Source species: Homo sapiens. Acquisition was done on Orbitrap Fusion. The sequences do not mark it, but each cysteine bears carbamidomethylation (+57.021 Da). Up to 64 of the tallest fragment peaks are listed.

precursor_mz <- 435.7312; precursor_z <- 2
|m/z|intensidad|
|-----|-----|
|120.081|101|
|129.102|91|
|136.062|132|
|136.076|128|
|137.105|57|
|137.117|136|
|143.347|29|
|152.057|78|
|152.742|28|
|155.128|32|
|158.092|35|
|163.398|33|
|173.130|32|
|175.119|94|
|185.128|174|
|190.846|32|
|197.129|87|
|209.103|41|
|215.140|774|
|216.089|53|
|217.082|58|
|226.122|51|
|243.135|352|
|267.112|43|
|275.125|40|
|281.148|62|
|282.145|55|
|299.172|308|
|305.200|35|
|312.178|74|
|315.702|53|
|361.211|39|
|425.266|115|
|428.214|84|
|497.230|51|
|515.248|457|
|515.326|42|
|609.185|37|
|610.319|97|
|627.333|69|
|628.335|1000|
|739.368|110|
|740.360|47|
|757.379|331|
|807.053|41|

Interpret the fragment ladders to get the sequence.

The neutral mass of the precursor (m/z 435.7312, 2+) is 869.448 Da.

y-ion series, C-terminus onward, starting at 19.018 (water plus a proton):
y1 185.128: +166.110 = R(+10.01)
y2 299.172: +114.044 = N
y3 428.214: +129.042 = E
y4 515.248: +87.034 = S
y5 628.335: +113.087 = L/I
y6 757.379: +129.044 = E
Interval from the last y ion to the full peptide (MH+): 113.08 = L/I

Sequence matched: LELSENR[+10.0083] (theoretical mass 869.448 Da). The ladders do not distinguish L from I.

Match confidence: 0.99
Explained peaks: 185.13 -> y1; 215.14 -> a2; 217.08 -> internal SE; 243.14 -> b2; 282.15 -> y2-NH3; 299.17 -> y2; 428.21 -> y3; 497.23 -> y4-H2O; 515.25 -> y4; 610.32 -> y5-H2O; 628.34 -> y5; 739.37 -> y6-H2O; 740.36 -> y6-NH3; 757.38 -> y6